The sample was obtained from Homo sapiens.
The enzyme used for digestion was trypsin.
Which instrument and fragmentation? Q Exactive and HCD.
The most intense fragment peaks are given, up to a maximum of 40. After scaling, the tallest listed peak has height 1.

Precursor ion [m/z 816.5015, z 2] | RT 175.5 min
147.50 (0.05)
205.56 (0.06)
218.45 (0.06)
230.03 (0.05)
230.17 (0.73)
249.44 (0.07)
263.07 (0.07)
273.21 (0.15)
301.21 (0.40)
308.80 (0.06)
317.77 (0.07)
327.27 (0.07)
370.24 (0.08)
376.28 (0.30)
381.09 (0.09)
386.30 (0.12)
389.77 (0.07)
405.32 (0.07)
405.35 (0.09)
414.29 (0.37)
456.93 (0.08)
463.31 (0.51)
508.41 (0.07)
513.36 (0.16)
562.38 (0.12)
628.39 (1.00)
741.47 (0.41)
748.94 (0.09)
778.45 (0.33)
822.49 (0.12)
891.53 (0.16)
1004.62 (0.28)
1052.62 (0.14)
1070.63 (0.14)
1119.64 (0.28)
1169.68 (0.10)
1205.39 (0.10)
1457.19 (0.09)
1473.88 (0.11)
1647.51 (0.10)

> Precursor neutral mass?
The value is 1630.988 Da, the product of (m/z − 1.00728) and 2.

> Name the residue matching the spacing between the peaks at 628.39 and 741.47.
Gap of 113.08 observed, consistent with residue mass 113.08 for leucine or isoleucine (L/I).

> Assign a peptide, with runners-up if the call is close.
[TMT6plex]-ALVDILSEVSK[TMT6plex] 99%

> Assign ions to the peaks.
b4 (628.39), intact tag (230.17), y2 (463.31), b5 (741.47), b1 (301.21), b2 (414.29), y5 (778.45), y1 (376.28), y8 (1119.64), y7 (1004.62), y6 (891.53), b3 (513.36), a1 (273.21), b8-H2O (1052.62), b8 (1070.63), y3 (562.38), a2 (386.30)